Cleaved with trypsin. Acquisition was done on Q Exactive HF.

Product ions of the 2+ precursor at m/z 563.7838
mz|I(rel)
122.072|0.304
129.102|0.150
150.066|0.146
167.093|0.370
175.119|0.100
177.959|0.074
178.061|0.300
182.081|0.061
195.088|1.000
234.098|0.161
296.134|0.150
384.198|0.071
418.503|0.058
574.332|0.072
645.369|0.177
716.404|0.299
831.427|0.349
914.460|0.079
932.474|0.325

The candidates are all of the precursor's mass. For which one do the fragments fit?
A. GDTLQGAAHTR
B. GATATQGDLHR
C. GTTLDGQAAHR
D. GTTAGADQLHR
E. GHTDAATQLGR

Candidate E. Number of matched b and y ions: 1 for A, 1 for B, 1 for C, 1 for D and 8 for E.

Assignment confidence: near certain, 99%
Fragment assignments: [(195.088, "b2"), (167.093, "a2"), (831.427, "y8"), (932.474, "y9"), (716.404, "y7"), (645.369, "y6"), (296.134, "b3"), (175.119, "y1"), (914.460, "y9-H2O"), (574.332, "y5")]